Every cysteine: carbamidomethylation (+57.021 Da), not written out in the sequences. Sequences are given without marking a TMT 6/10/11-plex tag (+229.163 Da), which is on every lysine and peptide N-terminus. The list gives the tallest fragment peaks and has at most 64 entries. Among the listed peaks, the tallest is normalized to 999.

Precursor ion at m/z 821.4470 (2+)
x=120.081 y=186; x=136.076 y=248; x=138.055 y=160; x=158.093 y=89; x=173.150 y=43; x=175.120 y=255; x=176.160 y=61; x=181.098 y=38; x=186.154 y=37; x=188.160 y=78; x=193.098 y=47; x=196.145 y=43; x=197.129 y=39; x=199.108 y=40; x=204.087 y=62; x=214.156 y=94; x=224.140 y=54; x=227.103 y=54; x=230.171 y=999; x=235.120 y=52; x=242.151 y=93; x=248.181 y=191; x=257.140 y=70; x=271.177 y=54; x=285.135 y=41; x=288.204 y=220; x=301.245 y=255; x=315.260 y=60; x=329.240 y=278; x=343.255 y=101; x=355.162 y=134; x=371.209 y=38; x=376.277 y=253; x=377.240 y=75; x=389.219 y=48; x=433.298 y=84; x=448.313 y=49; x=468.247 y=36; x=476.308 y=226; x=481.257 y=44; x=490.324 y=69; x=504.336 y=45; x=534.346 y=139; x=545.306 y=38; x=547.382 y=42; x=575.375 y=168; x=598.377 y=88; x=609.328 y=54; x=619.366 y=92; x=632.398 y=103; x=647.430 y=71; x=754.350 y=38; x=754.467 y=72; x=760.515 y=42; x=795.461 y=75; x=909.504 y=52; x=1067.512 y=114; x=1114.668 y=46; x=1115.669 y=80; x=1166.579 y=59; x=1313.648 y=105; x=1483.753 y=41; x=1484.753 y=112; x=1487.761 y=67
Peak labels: cleaved tag (230.171) | b1 (329.240) | y1 (175.120) | a1 (301.245) | Imm-Y (136.076) | b2 (476.308) | y2 (288.204) | Imm-F (120.081) | b3 (575.375) | y10 (1067.512) | y12 (1313.648) | b4 (632.398) | y1-17 (158.093) | b5 (795.461) | y11 (1166.579) | y2-17 (271.177) | b6 (909.504) | a2 (448.313) | a3 (547.382) | y5 (545.306)
ID: VFVGYNSTGAELR 99%
Mods: only the fixed ones; Explained intensity: 53%; Bond coverage: 9 of 12; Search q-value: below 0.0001; From protein: Synaptotagmin-1 (Syt1, P46096); Precursor neutral mass: 1640.879 Da; Stretches of unproven order: S7-T8, G9-E11

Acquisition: Sample: Mus musculus. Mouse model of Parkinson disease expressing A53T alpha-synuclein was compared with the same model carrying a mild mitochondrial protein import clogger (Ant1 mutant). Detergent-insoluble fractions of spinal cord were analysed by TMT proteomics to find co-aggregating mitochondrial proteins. Recorded for this sample: material: spinal cord, Triton X-100 insoluble fraction; extract: 0.5% Triton X-100 insoluble fraction. Proteins were cut into peptides with trypsin. The mass spectrometer was Orbitrap Fusion Lumos.